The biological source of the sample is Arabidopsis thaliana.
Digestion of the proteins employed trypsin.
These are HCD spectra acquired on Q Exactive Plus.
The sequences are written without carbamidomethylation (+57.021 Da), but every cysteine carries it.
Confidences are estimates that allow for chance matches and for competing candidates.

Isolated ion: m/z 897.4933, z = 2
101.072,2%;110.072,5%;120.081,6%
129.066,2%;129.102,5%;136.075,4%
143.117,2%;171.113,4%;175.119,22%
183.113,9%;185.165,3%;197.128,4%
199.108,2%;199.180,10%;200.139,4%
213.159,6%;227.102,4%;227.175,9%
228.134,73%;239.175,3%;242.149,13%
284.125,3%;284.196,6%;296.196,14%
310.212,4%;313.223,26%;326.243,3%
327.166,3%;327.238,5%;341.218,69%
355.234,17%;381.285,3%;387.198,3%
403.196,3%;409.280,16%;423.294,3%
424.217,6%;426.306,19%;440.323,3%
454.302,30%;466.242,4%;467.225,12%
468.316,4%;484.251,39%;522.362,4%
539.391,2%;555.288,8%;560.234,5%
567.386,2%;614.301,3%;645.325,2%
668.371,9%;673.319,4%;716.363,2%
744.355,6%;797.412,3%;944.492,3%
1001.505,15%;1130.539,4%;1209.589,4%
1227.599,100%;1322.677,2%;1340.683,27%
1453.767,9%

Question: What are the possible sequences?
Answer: GAVLILPEGFELAPPDR
Probability: 0.99

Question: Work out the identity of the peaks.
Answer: 175.119 (y1+), 387.198 (y3+), 484.251 (y4+), 555.288 (y5+), 668.371 (y6+), 797.412 (y7+), 1001.505 (y9+), 1130.539 (y10+), 1227.599 (y11+), 614.301 (y11++), 1340.683 (y12+), 1453.767 (y13+), 129.066 (b2+), 228.134 (b3+), 341.218 (b4+), 454.302 (b5+), 567.386 (b6+), 466.242 (y4-H2O+), 467.225 (y4-NH3+), 1209.589 (y11-H2O+), 1322.677 (y12-H2O+), 101.072 (a2+), 200.139 (a3+), 313.223 (a4+), 426.306 (a5+), 539.391 (a6+), 143.117 (int. AV-CO), 171.113 (int. AV), 185.165 (int. VL-CO), 199.108 (int. PE-CO), 199.180 (int. LI-CO), 213.159 (int. VL), 227.102 (int. PE), 227.175 (int. LI), 284.125 (int. PEG), 284.196 (int. AVL), 326.243 (int. VLI), 560.234 (int. PEGFE), 673.319 (int. PEGFEL), 120.081 (imm F)